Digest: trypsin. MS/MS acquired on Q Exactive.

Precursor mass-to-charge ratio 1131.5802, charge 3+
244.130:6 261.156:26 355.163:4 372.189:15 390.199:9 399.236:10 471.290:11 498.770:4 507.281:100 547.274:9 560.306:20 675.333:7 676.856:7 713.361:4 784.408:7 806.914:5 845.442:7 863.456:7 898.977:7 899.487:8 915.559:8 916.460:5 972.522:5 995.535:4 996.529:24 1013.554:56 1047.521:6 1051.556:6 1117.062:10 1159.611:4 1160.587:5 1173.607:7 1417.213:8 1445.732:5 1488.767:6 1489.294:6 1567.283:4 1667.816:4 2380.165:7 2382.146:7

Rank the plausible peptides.
RIEVRFPDPGANPYLAFSAMLMAGLDGIENK
Probability: 99%

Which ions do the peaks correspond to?
261.156 -> y2 | 390.199 -> y3 | 560.306 -> y5 | 675.333 -> y6 | 845.442 -> y8 | 916.460 -> y9 | 1047.521 -> y10 | 1160.587 -> y11 | 1667.816 -> y16 | 2380.165 -> y23 | 399.236 -> b3 | 1013.554 -> b8 | 507.281 -> b8++ | 676.856 -> b12++ | 806.914 -> b14++ | 863.456 -> b15++ | 898.977 -> b16++ | 972.522 -> b17++ | 1051.556 -> b19++ | 1117.062 -> b20++ | 1173.607 -> b21++ | 1417.213 -> b26++ | 1445.732 -> b27++ | 244.130 -> y2-NH3 | 372.189 -> y3-H2O | 995.535 -> b8-H2O | 996.529 -> b8-NH3 | 498.770 -> b8-NH3++ | 899.487 -> b16++ M+1

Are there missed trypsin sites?
2 skipped, after R1 and R5.

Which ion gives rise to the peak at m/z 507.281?
Peak at m/z 507.281, assigned b8++: the first 8 residues (RIEVRFPD), charge 2+.

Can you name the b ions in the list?
b3, b8, b12, b14, b15, b16, b17, b19, b20, b21, b26 and b27.